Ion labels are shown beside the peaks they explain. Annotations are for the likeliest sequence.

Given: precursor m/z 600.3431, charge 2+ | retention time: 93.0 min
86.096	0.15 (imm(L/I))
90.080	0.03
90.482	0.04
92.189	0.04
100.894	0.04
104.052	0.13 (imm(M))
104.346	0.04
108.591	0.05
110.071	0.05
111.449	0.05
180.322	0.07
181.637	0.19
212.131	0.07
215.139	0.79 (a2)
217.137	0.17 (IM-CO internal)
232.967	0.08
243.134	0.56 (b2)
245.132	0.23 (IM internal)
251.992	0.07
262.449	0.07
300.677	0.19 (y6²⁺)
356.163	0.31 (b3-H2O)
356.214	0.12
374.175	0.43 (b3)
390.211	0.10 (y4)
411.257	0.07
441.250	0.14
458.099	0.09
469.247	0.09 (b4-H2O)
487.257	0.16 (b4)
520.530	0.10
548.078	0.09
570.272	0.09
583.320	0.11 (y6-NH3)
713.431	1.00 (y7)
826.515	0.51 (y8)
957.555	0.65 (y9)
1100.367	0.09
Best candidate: EIMILPIGASR
How sure: confident
Next best: -
PTMs: none
Formula: C53H94N14O15S
Monoisotopic mass: 1198.6744 Da
Precursor error: -2.3 ppm
Intensity explained: 77%
Precursor neutral mass: 1198.672 Da
Specificity: one end was not made by the enzyme

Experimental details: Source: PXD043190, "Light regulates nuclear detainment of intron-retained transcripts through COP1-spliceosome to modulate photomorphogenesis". The sample material stems from Arabidopsis thaliana. Recorded for this sample: genotype: DCS1 overexpression (YFP tag); treatment: immunoprecipitation bait DCS1 (YFP tag). Peptides were generated by digestion with trypsin. Instrument used: Orbitrap Fusion. Fragmentation used: HCD.